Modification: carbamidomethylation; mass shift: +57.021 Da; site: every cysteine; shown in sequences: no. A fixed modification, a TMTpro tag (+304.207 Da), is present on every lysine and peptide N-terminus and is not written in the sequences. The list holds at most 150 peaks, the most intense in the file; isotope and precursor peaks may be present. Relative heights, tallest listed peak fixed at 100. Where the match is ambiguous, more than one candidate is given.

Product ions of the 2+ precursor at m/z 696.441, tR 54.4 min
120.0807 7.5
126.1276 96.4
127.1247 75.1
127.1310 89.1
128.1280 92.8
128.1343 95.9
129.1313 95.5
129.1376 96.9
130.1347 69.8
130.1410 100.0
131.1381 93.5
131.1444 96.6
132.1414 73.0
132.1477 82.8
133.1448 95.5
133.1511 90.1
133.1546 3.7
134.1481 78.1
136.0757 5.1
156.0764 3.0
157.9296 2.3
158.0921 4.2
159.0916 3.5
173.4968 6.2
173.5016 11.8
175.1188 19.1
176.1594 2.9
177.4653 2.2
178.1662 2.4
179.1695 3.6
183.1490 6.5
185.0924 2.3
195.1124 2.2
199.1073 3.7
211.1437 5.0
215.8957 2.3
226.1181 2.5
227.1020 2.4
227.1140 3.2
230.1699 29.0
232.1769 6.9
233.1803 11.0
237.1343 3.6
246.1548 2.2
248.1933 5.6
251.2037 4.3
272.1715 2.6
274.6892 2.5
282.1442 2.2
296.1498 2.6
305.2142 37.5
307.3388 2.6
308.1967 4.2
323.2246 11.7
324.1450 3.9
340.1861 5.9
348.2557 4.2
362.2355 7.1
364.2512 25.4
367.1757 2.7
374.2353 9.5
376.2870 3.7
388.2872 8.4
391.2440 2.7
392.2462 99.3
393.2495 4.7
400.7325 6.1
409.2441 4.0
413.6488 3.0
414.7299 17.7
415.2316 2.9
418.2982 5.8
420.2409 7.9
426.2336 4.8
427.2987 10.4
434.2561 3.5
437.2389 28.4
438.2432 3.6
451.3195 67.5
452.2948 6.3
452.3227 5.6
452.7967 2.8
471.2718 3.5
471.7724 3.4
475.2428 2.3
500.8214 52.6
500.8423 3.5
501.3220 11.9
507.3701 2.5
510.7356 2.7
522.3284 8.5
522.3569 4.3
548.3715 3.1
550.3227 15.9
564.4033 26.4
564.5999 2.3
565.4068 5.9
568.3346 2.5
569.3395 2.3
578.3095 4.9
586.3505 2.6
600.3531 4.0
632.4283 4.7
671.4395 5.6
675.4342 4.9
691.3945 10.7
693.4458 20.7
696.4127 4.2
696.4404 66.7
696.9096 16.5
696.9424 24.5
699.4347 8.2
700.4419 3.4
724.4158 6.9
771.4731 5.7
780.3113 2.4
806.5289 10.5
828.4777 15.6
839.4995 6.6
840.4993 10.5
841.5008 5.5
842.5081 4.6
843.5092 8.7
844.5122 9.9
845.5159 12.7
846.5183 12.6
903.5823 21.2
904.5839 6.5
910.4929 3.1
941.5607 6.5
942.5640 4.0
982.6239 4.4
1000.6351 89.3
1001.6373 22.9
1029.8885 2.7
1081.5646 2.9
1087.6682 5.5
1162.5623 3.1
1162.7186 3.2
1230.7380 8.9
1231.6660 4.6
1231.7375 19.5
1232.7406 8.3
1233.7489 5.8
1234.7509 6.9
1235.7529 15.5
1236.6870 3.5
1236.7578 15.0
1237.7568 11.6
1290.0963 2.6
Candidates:
  SPPLEIK: 99%
PTMs: only the fixed ones
Calculated mass: 1390.8681 Da
Share of listed intensity explained: 79%
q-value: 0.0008
Source protein: Sphingomyelin synthase-related protein 1 (Samd8, Q641X0)
Protein positions: 117-123
Neutral mass: 1390.867 Da
Ions assigned:
  451.32 y1
  564.40 y2
  693.45 y3
  806.53 y4
  903.58 y5
  452.29 y5++
  1000.64 y6
  500.82 y6++
  392.25 b1
  586.35 b3
  699.43 b4
  828.48 b5
  941.56 b6
  675.43 y3-H2O
  982.62 y6-H2O
  364.25 a1
  671.44 a4
  696.44 precursor++
  183.15 internal PL-CO
  195.11 internal PP
  211.14 internal PL
  308.20 internal PPL
  340.19 internal PLE
  437.24 internal PPLE
  550.32 internal PPLEI
  305.21 cleaved tag
  126.13 reporter ion
  127.12 reporter ion
  127.13 reporter ion
  128.13 reporter ion
  128.13 reporter ion
  129.13 reporter ion
  129.14 reporter ion
  130.13 reporter ion
  130.14 reporter ion
  131.14 reporter ion
  131.14 reporter ion
  132.14 reporter ion
  132.15 reporter ion
  133.14 reporter ion
  133.15 reporter ion
  133.15 reporter ion
  134.15 reporter ion
  393.25 b1 isotope
  438.24 internal PPLE isotope
  452.32 y1 isotope
  452.80 y5++ isotope
  501.32 y6++ isotope
  565.41 y2 isotope
  696.94 precursor++ isotope
  700.44 b4 isotope
  904.58 y5 isotope
  942.56 b6 isotope
  1001.64 y6 isotope

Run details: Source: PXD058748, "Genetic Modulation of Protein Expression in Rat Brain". Taxon: Rattus norvegicus. Sample conditions: material: whole brain. Digestion of the proteins employed trypsin. MS2 spectra: HCD, acquired on Orbitrap Fusion.